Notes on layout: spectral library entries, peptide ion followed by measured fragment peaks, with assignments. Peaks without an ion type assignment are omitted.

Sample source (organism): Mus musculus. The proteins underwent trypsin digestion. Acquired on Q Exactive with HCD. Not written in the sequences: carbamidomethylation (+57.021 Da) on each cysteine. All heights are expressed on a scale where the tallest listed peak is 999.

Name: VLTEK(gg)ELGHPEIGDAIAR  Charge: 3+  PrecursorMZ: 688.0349
175.1186 95 y1
185.1646 723 a2
195.0875 68 internal-GH
213.1594 367 b2
227.1023 114 internal-PE
314.2067 78 b3
372.1861 62 internal-EK(gg)
430.2763 236 y4
471.2551 332 y9 2+
473.2358 65 internal-TEK(gg)
568.2929 97 y11 2+
602.3284 219 y6
617.3179 243 y16 3+
624.8374 116 y12 2+
655.0129 83 y17 3+
680.3582 113 y13-H2O 2+
682.0340 108 p-H2O 3+
715.4116 239 y7
810.4273 374 y14 2+
844.4543 118 y8
865.9487 115 y15-H2O 2+
874.9505 240 y15 2+
916.4636 61 y16-H2O 2+
925.4732 922 y16 2+
941.5034 999 y9
982.0226 76 y17 2+
1078.5598 79 y10
1121.5869 61 b9
1135.5815 179 y11
1248.6553 82 y12
1377.7075 57 y13
Assignment confidence: secure

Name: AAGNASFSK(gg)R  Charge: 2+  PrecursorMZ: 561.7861
87.0557 86 imm N
115.0868 474 a2
143.0816 510 b2
158.0926 50 y1-NH3
172.0714 279 internal-GN
175.1186 265 y1
186.0869 58 internal-NA
200.1034 168 b3
243.1082 201 internal-AGN
286.1507 60 a4
297.1185 93 b4-NH3
314.1459 207 b4
385.1808 69 b5
417.2545 81 y2
504.2870 433 y3
651.3564 486 y4
738.3880 999 y5
809.4269 624 y6
923.4651 83 y7
963.4595 65 y8-NH3
980.4822 323 y8
Assignment confidence: secure